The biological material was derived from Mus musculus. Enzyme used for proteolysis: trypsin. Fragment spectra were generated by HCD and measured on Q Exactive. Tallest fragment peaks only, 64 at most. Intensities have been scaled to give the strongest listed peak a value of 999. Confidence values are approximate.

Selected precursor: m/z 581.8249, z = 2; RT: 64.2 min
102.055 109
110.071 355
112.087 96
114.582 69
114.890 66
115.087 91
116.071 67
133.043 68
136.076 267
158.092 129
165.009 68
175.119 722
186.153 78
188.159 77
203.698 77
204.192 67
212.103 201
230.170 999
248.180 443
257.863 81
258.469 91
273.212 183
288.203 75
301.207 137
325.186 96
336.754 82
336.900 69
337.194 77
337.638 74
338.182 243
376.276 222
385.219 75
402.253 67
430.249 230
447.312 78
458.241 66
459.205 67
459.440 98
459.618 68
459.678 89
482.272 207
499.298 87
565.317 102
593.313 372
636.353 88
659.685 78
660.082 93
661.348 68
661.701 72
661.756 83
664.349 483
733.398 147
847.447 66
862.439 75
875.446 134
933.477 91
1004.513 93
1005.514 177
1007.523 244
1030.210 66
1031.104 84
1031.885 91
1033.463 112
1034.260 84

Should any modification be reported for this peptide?
Yes, a TMT 6/10/11-plex tag on the N-terminus.

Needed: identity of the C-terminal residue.
Arginine (R)

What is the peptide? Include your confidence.
(+229.16)-AEYAPNLR
How sure: 0.99

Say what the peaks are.
102.055 Imm-E
112.087 Imm-R-NH3
136.076 Imm-Y
158.092 y1-NH3+
175.119 y1+
230.170 intact tag
273.212 a1+
288.203 y2+
301.207 b1+
325.186 internal PNL
385.219 y3-NH3+
430.249 b2+
482.272 y4-NH3+
499.298 y4+
565.317 a3+
593.313 b3+
636.353 a4+
664.349 b4+
733.398 y6+
847.447 a6+
862.439 y7+
875.446 b6+

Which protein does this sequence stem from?
Liprin-beta-1 (Ppfibp1, Q8C8U0), residues 781 to 788 (shared; other genes: 1).

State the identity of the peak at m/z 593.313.
That's b3+ at m/z 593.313, in other words the first 3 residues (AEY), charge 1+.